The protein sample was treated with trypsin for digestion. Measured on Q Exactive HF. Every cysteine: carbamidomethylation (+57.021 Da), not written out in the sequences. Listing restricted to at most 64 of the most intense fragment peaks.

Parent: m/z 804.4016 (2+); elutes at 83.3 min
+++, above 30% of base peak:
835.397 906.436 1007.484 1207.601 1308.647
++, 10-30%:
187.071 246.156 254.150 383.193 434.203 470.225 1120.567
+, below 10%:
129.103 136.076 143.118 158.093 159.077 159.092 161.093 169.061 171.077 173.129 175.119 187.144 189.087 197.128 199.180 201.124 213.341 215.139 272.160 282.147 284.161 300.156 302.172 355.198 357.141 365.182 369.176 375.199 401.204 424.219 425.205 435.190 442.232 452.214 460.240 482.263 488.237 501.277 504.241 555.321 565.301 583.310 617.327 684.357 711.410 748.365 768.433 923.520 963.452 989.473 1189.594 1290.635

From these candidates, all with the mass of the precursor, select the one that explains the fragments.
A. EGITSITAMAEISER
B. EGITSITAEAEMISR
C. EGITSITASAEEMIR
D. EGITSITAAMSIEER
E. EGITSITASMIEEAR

Answer: E
The number of matched b and y ions is 12 for A, 12 for B, 13 for C, 12 for D and 16 for E.

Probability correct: 0.99
Peaks accounted for: y9 (1007.484) | y12 (1308.647) | y11 (1207.601) | y8 (906.436) | y7 (835.397) | y10 (1120.567) | b2 (187.071) | b4-H2O (383.193) | y2 (246.156) | b5-H2O (470.225) | y6 (748.365) | a3 (272.160) | y5 (617.327) | y1 (175.119) | y4 (504.241) | b3 (300.156) | ITS-H2O internal (284.161) | IT internal (215.139) | b2-H2O (169.061) | TS-H2O internal (171.077) | b3-H2O (282.147) | y3 (375.199) | b5 (488.237) | b6-H2O (583.310) | y9-H2O (989.473) | b4 (401.204) | TS internal (189.087) | y11-H2O (1189.594) | a2 (159.077) | ITS internal (302.172) | SI-CO internal (173.129) | IT-CO internal (187.144) | b7-H2O (684.357) | y1-NH3 (158.093) | IT-H2O internal (197.128) | y12-H2O (1290.635) | a5 (460.240) | SI internal (201.124) | TS-CO internal (161.093)